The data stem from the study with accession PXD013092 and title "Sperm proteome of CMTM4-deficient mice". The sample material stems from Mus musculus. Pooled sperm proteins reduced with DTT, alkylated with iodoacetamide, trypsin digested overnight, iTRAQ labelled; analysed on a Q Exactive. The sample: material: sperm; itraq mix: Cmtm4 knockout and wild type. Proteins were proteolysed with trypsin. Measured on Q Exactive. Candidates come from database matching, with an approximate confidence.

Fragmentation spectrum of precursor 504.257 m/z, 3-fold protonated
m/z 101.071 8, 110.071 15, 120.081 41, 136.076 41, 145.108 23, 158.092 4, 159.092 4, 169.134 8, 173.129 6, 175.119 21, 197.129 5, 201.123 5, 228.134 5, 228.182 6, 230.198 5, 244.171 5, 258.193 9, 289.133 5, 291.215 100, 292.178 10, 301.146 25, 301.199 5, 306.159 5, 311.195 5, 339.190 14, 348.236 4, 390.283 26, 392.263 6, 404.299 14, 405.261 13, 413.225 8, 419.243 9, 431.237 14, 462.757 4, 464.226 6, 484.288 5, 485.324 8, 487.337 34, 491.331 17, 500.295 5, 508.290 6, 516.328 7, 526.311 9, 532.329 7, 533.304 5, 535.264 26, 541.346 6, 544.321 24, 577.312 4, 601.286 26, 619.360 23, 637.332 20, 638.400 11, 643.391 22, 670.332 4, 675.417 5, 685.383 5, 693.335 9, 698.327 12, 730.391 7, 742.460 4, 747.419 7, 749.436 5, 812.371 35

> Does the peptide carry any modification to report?
Yes (an iTRAQ 4-plex tag on the N-terminus).

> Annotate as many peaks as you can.
175.119 → y1
306.159 → y2
419.243 → y3
532.329 → y4
619.360 → y5
747.419 → y6
339.190 → b2
601.286 → b4
301.146 → b4++
158.092 → y1-NH3
289.133 → y2-NH3
730.391 → y6-NH3
311.195 → a2
101.071 → imm. Q
110.071 → imm. H
120.081 → imm. F
136.076 → imm. Y
145.108 → intact tag

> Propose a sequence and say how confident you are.
  (itraq4)-GHFDYQSLLMR: 99%

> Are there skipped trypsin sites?
No site was missed.